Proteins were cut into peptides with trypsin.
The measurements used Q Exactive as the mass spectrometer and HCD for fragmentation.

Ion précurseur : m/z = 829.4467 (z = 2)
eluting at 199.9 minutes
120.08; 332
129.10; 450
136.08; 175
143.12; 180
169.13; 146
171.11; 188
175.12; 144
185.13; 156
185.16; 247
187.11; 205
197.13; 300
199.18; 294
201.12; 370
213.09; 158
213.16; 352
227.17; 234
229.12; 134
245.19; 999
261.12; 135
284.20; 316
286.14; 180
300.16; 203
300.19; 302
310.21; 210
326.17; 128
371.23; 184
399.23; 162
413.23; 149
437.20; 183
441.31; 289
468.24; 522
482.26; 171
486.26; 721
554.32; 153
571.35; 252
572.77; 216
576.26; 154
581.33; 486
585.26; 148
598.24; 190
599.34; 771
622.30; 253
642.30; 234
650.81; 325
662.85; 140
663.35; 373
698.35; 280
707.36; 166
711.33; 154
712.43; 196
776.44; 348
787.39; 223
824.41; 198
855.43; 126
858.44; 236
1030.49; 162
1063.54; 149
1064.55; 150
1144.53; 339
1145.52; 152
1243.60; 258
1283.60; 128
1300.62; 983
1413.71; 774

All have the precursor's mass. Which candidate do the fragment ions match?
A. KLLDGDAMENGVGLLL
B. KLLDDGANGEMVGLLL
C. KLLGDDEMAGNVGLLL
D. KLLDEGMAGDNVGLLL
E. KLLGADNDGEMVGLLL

Selected: D, KLLDEGMAGDNVGLLL.

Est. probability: 99%
Fragment annotation: 227.17 -> y2-H2O, 245.19 -> y2, 284.20 -> int. GLL, 571.35 -> a5, 572.77 -> b11^2+, 581.33 -> b5-H2O, 599.34 -> b5, 622.30 -> b12^2+, 642.30 -> b13-NH3^2+, 650.81 -> b13^2+, 698.35 -> b14-H2O^2+, 707.36 -> b14^2+, 787.39 -> b7, 858.44 -> b8, 1030.49 -> b10, 1144.53 -> b11, 1243.60 -> b12, 1283.60 -> b13-NH3, 1300.62 -> b13, 1413.71 -> b14